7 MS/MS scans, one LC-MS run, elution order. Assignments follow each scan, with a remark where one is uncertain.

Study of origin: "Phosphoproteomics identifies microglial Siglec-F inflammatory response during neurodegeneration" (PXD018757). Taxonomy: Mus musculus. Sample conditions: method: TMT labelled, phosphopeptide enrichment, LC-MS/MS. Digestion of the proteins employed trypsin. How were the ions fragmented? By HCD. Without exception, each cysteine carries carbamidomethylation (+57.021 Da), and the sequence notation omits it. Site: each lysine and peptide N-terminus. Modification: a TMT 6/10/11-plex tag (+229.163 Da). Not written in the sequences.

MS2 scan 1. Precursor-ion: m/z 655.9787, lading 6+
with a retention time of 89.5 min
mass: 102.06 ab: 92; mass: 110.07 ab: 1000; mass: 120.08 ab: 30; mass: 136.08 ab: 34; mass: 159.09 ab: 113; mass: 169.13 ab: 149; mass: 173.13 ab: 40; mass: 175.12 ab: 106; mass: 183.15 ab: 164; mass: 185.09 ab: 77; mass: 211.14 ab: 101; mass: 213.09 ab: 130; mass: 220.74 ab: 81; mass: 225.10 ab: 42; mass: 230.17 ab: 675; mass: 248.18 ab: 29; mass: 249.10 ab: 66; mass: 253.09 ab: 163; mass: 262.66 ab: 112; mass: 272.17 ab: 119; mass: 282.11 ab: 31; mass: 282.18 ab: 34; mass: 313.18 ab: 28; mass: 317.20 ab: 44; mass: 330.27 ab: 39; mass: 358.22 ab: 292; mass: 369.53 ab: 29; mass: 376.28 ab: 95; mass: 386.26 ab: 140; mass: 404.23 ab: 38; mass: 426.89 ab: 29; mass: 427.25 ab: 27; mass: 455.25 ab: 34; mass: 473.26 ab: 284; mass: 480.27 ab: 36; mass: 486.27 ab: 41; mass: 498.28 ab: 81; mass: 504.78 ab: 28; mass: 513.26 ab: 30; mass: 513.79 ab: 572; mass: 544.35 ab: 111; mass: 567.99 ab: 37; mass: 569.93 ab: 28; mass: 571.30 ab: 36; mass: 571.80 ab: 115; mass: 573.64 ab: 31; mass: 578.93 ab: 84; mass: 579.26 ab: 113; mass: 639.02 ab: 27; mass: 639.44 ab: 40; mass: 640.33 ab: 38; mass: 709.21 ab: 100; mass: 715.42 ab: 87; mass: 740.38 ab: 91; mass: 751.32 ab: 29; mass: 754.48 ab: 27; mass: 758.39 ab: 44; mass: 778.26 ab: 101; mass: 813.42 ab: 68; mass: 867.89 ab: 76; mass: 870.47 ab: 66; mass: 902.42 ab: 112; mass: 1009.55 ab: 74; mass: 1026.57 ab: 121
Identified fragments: 175.12 [y1], 272.17 [y2], 715.42 [y6], 358.22 [y6 2+], 1026.57 [y9], 513.79 [y9 2+], 571.30 [y10 2+], 426.89 [y11 3+], 317.20 [b1], 404.23 [b2], 498.28 [y4-NH3], 813.42 [y7-NH3], 1009.55 [y9-NH3], 504.78 [y9-H2O 2+], 902.42 [y16-H3PO4 2+], 473.26 [b3-H3PO4], 751.32 [b5-H2O], 758.39 [b6-H3PO4], 183.15 [internal-PL-CO], 185.09 [internal-PD-CO], 211.14 [internal-PL], 213.09 [internal-PD], 225.10 [internal-SH], 253.09 [internal-HD], 282.18 [internal-PLA], 544.35 [internal-WK], 639.44 [internal-KPLA], 754.48 [internal-WKPL], 102.06 [Imm-E], 110.07 [Imm-H], 159.09 [Imm-W], 230.17 [intact tag]
Top candidate: SSS[Phospho]PTSHWKPLAPDPS[Phospho]DDEHDPVDSISRPR [85%]
Intensity explained: 71%

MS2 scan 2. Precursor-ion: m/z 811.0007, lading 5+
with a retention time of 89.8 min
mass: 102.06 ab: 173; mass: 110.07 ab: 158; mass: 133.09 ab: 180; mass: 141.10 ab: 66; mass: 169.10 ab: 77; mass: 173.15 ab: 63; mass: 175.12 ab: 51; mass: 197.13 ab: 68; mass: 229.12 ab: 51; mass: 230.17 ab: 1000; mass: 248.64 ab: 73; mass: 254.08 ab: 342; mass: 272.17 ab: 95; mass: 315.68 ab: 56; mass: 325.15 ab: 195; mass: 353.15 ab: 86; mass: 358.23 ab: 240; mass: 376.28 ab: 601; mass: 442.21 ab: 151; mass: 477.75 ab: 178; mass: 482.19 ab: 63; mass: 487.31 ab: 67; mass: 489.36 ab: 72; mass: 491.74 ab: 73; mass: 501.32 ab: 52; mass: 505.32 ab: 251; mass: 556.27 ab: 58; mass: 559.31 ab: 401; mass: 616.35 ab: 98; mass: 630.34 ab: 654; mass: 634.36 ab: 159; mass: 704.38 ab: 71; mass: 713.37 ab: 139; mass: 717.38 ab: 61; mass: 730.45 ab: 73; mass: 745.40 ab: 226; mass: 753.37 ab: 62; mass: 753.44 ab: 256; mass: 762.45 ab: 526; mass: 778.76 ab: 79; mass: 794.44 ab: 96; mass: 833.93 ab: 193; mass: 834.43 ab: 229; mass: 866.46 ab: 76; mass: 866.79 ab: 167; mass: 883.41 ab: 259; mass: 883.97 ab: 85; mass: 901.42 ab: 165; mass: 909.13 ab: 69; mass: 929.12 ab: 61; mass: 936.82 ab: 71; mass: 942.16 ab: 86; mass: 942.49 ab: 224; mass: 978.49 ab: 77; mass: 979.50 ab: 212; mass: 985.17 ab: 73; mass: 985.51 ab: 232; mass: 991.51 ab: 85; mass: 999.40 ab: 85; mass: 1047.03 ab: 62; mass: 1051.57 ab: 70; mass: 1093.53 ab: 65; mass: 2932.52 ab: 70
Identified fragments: 376.28 [y1], 505.32 [y2], 634.36 [y3], 978.49 [y6], 1093.53 [y7], 833.93 [y10 2+], 909.13 [y17 3+], 942.16 [y18 3+], 985.17 [y19 3+], 358.23 [b1], 559.31 [b3], 630.34 [b4], 717.38 [b5], 999.40 [b7], 487.31 [y2-H2O], 616.35 [y3-H2O], 745.40 [y4-NH3], 1047.03 [y14-NH3 2+], 901.42 [b7-H3PO4], 102.06 [Imm-E], 230.17 [intact tag], 834.43 [y10 2+ M+1], 942.49 [y18 3+ M+1], 985.51 [y19 3+ M+1]
Top candidate: QSNASS[Phospho]DVEVEEKETNVSKEDTDQEEK [90%]; or QSNAS[Phospho]SDVEVEEKETNVSKEDTDQEEK [5%]
Same sequence; the site is what is uncertain.
Intensity explained: 54%

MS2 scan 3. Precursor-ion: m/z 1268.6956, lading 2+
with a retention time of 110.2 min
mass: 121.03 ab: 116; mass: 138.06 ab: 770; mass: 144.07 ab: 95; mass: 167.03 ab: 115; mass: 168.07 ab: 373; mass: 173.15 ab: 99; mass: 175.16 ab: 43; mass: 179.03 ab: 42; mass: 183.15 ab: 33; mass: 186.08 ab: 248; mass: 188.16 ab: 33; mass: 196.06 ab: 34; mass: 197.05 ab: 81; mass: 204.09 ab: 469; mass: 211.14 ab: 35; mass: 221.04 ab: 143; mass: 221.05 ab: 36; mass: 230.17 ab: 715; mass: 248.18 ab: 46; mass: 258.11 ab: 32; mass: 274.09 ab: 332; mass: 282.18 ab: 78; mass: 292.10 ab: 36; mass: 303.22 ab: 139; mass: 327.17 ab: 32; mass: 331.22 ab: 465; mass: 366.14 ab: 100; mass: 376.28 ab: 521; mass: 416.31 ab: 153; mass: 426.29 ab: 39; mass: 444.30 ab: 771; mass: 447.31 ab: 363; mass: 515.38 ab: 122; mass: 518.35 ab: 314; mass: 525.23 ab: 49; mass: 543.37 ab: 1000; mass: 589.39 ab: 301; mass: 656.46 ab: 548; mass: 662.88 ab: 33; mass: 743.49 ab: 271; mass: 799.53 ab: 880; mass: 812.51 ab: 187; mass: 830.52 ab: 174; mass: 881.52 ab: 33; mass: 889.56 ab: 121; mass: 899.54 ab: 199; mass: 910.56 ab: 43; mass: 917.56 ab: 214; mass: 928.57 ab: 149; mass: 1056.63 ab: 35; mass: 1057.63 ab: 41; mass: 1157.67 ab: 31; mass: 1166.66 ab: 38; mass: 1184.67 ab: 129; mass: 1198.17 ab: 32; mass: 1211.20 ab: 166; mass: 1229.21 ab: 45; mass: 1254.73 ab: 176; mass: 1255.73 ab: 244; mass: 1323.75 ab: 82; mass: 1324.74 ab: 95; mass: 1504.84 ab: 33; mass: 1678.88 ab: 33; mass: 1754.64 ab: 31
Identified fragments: 376.28 [y1], 447.31 [y2], 518.35 [y3], 589.39 [y4], 799.53 [y6], 928.57 [y7], 1056.63 [y8], 1157.67 [y9], 1254.73 [y10], 331.22 [b1], 444.30 [b2], 543.37 [b3], 656.46 [b4], 743.49 [b5], 830.52 [b6], 917.56 [b7], 910.56 [y7-H2O], 1323.75 [y11-H3PO4], 426.29 [b2-H2O], 812.51 [b6-H2O], 899.54 [b7-H2O], 1184.67 [b10-H3PO4], 303.22 [a1], 416.31 [a2], 515.38 [a3], 889.56 [a7], 183.15 [internal-PL-CO], 211.14 [internal-PL], 258.11 [internal-QE], 282.18 [internal-PLA], 327.17 [internal-PTQ], 230.17 [intact tag], 1057.63 [y8 M+1], 1255.73 [y10 M+1]
Top candidate: TLVLSSSPTS[Phospho]PTQEPLAAAK [90%]; or TLVLSSSPT[Phospho]SPTQEPLAAAK [5%]
Same sequence; the site is what is uncertain.
Intensity explained: 69%

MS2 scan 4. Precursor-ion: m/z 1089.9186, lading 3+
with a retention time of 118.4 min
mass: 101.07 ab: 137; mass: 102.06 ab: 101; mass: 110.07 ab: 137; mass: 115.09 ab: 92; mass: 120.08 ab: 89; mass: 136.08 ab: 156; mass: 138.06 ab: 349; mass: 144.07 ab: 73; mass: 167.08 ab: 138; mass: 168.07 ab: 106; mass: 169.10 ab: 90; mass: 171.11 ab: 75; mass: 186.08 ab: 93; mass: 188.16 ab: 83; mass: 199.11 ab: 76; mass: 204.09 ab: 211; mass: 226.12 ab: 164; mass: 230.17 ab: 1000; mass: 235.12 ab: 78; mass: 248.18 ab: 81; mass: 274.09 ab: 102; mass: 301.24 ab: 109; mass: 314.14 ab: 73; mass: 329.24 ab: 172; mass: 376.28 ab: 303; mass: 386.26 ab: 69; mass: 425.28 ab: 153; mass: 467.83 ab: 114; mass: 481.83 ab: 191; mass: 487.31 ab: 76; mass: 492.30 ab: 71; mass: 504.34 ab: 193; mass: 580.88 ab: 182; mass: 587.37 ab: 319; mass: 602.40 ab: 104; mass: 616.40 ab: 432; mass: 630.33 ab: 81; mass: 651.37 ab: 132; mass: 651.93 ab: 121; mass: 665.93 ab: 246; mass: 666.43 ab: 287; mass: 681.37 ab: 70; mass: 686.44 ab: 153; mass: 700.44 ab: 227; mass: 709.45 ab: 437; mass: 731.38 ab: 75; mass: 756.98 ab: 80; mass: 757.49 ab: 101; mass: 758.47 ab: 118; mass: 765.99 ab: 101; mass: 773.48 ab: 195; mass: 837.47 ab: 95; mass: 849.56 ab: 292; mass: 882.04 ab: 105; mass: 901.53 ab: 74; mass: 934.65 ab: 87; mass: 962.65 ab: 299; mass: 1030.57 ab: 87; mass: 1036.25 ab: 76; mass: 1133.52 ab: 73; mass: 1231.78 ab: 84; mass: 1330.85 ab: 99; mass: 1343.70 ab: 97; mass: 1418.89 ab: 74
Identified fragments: 376.28 [y1], 504.34 [y2], 651.37 [y3], 837.47 [y5], 329.24 [b1], 492.30 [b2], 849.56 [b3], 425.28 [b3 2+], 962.65 [b4], 481.83 [b4 2+], 580.88 [b6 2+], 1231.78 [b7], 616.40 [b7 2+], 1330.85 [b8], 665.93 [b8 2+], 709.45 [b9 2+], 765.99 [b10 2+], 487.31 [y2-NH3], 587.37 [y3-CH4SO], 686.44 [y4-CH4SO], 773.48 [y5-CH4SO], 901.53 [y6-CH4SO], 1030.57 [y7-CH4SO], 1343.70 [y10-CH4SO], 700.44 [b9-H2O 2+], 756.98 [b10-H2O 2+], 882.04 [b12-H3PO4 2+], 301.24 [a1], 934.65 [a4], 171.11 [internal-AV], 199.11 [internal-PT], 314.14 [internal-PTD], 101.07 [Imm-Q], 102.06 [Imm-E], 136.08 [Imm-Y], 230.17 [intact tag], 666.43 [b8 2+ M+1], 757.49 [b10-H2O 2+ M+1]
Top candidate: VYKLPTAVSLYS[Phospho]PTDEQSVM[Oxidation]QK [70%]; or VYKLPTAVS[Phospho]LYSPTDEQSVM[Oxidation]QK [20%]; or VYKLPTAVSLY[Phospho]SPTDEQSVM[Oxidation]QK [5%]
Same sequence; the site is what is uncertain.

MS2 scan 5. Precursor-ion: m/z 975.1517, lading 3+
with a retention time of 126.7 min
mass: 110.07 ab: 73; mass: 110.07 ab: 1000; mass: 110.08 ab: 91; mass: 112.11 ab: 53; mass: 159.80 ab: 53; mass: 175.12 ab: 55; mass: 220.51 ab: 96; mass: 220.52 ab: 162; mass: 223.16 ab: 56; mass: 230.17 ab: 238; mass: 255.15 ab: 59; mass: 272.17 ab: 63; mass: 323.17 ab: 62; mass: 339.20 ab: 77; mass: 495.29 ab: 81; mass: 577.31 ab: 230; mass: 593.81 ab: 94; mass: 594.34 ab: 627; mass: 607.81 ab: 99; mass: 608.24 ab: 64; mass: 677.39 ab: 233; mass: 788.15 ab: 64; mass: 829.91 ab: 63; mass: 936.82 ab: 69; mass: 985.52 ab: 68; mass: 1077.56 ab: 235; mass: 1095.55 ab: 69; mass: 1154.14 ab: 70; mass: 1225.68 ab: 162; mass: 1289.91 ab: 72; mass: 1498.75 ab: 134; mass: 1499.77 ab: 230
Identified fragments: 175.12 [y1], 272.17 [y2], 594.34 [y5], 1225.68 [y11], 1498.75 [y14], 495.29 [b2], 255.15 [y2-NH3], 577.31 [y5-NH3], 677.39 [b4-H3PO4], 339.20 [b4-H3PO4 2+], 1077.56 [b8-H3PO4], 607.81 [b9-H3PO4 2+], 323.17 [internal-PPQ], 110.07 [Imm-H], 230.17 [intact tag]
Top candidate: QHS[Phospho]LPSSEHLGTDGALYQVPPQPR [65%]; or QHSLPS[Phospho]SEHLGTDGALYQVPPQPR [10%]; or QHSLPSS[Phospho]EHLGTDGALYQVPPQPR [10%]
Same sequence; the site is what is uncertain.

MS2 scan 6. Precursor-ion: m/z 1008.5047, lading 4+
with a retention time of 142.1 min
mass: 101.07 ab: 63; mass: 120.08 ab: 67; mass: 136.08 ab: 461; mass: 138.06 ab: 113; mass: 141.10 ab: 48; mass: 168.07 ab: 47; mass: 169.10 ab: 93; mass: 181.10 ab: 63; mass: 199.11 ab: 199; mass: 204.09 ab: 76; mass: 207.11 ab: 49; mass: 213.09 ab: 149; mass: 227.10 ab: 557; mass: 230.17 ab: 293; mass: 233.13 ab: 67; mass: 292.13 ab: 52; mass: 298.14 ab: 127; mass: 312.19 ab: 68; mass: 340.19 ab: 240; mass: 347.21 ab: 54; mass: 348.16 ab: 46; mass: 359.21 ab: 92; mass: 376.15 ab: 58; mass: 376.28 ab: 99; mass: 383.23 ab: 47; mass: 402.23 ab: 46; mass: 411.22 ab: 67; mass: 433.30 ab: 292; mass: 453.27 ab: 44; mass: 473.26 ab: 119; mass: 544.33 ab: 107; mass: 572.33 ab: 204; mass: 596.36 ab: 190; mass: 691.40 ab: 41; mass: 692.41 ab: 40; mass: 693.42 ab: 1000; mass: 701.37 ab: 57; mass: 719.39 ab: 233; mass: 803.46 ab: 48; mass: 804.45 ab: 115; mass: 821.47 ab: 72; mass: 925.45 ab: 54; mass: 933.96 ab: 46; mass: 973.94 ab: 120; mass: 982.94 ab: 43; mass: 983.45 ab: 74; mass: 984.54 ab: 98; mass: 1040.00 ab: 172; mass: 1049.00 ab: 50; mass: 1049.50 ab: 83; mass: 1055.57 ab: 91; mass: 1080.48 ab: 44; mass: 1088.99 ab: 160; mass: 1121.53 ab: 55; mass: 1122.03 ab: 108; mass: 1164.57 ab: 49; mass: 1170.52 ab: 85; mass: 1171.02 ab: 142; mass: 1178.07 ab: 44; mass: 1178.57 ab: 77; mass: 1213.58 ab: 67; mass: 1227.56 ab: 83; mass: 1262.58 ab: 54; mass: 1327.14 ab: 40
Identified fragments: 376.28 [y1], 433.30 [y2], 596.36 [y3], 693.42 [y4], 347.21 [y4 2+], 821.47 [y5], 984.54 [y6], 1055.57 [y7], 359.21 [b1], 473.26 [b2], 572.33 [b3], 719.39 [b4], 982.94 [b15 2+], 1088.99 [b17 2+], 1170.52 [b18 2+], 1262.58 [b20 2+], 804.45 [y5-NH3], 933.96 [b15-H3PO4 2+], 973.94 [b15-H2O 2+], 1040.00 [b17-H3PO4 2+], 1080.48 [b17-NH3 2+], 1121.53 [b18-H3PO4 2+], 1178.07 [b19-H3PO4 2+], 1213.58 [b20-H3PO4 2+], 544.33 [a3], 691.40 [a4], 141.10 [internal-AP-CO], 169.10 [internal-AP], 181.10 [internal-TP-H2O], 199.11 [internal-TP], 213.09 [internal-PD], 227.10 [internal-PE], 292.13 [internal-YQ], 298.14 [internal-APE], 340.19 [internal-PEI], 376.15 [internal-PDY], 411.22 [internal-IAPE], 453.27 [internal-PEII], 101.07 [Imm-Q], 120.08 [Imm-F], 136.08 [Imm-Y], 230.17 [intact tag], 983.45 [b15 2+ M+1], 1122.03 [b18-H3PO4 2+ M+1], 1171.02 [b18 2+ M+1], 1178.57 [b19-H3PO4 2+ M+1]
Top candidate: ENVFPGS[Phospho]TTRTFCGTPDYIAPEIIAYQPYGK [40%]; or ENVFPGST[Phospho]TRTFCGTPDYIAPEIIAYQPYGK [20%]; or ENVFPGSTT[Phospho]RTFCGTPDYIAPEIIAYQPYGK [15%]; or ENVFPGSTTRT[Phospho]FCGTPDYIAPEIIAYQPYGK [15%]
Same sequence; the site is what is uncertain.

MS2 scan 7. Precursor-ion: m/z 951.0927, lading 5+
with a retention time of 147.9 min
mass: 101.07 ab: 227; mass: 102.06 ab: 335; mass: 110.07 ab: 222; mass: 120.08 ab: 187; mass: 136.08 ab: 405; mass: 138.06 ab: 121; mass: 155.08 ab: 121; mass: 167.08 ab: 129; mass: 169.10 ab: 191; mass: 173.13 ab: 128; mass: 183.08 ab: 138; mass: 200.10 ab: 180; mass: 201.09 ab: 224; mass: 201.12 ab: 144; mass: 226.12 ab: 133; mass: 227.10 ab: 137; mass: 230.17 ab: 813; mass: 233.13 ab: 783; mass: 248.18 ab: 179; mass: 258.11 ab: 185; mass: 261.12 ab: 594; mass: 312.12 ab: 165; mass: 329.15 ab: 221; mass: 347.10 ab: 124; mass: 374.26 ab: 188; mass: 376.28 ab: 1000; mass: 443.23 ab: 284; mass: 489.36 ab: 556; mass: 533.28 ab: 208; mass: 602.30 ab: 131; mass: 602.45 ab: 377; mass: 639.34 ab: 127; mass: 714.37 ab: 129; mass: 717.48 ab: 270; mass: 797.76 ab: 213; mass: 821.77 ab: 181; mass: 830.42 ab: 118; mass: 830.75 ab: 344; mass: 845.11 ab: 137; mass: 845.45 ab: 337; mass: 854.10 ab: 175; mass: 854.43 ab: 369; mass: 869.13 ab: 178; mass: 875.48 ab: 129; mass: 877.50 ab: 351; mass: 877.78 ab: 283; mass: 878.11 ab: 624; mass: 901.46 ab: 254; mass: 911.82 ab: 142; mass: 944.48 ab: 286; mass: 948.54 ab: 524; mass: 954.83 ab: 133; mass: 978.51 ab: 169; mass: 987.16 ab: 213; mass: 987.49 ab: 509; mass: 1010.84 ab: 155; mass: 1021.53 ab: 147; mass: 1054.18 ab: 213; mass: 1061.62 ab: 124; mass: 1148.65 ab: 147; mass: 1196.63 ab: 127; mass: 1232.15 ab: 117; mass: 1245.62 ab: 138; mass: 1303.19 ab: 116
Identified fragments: 376.28 [y1], 489.36 [y2], 602.45 [y3], 717.48 [y4], 877.50 [y5], 948.54 [y6], 1061.62 [y7], 1148.65 [y8], 533.28 [b3], 714.37 [b12 3+], 830.42 [b15 3+], 854.10 [b16 3+], 877.78 [b17 3+], 901.46 [b18 3+], 987.16 [b20 3+], 1010.84 [b21 3+], 602.30 [b4-H3PO4], 329.15 [internal-AQE], 347.10 [internal-ACD], 101.07 [Imm-Q], 102.06 [Imm-E], 120.08 [Imm-F], 136.08 [Imm-Y], 230.17 [intact tag], 854.43 [b16 3+ M+1], 878.11 [b17 3+ M+1], 987.49 [b20 3+ M+1]
Top candidate: TSDS[Phospho]KEEIKEPESFNAAAQEAEAPYISIACDLIK [70%]; or TSDSKEEIKEPES[Phospho]FNAAAQEAEAPYISIACDLIK [20%]
Same sequence; the site is what is uncertain.